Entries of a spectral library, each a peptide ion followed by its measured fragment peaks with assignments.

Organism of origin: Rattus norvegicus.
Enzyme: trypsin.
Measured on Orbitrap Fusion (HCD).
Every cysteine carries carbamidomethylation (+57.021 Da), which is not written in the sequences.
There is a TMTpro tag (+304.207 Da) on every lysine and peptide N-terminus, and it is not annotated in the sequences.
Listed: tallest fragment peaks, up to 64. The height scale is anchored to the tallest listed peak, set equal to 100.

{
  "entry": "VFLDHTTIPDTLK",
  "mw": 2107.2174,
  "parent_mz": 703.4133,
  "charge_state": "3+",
  "data": [[120.081,10,"imm(F)"],[136.076,6],[139.112,6],[173.501,21],[175.119,10],[185.092,12,"int PD-CO"],[195.087,5],[213.087,16,"int PD"],[221.103,9],[225.098,6,"int DH-CO"],[230.170,22],[233.180,8],[246.156,8],[253.093,6,"int DH"],[260.114,6],[303.177,6],[305.214,32,"tag ion"],[314.134,10,"int PDT"],[322.151,5],[323.224,8],[376.289,5,"a1"],[388.288,10],[404.283,31,"b1"],[413.279,6],[418.298,8],[439.269,7,"y5^2+"],[444.766,22],[449.758,6,"b5-H2O^2+"],[451.320,74,"y1"],[452.283,10],[458.764,63,"b5^2+"],[477.280,5],[486.285,16],[487.274,17],[491.277,12],[495.290,10],[500.282,57,"b6-H2O^2+"],[509.288,30,"b6^2+"],[515.786,7],[519.789,7],[522.356,6],[527.804,8],[528.793,37],[532.795,14],[536.808,8],[537.799,18],[541.801,78],[550.806,46,"b7-H2O^2+"],[551.351,21,"b2"],[559.811,10,"b7^2+"],[564.404,20,"y2"],[571.839,6],[607.348,5,"b8-H2O^2+"],[607.850,6,"b8-H2O^2+ isotope"],[630.378,13],[664.435,17,"b3"],[665.451,32,"y3"],[672.396,5],[779.462,100,"b4"],[859.520,5,"y5-H2O"],[877.531,86,"y5"],[888.526,5,"a5"],[916.521,12,"b5"],[1251.602,7]]
}
Chance of being right: 99%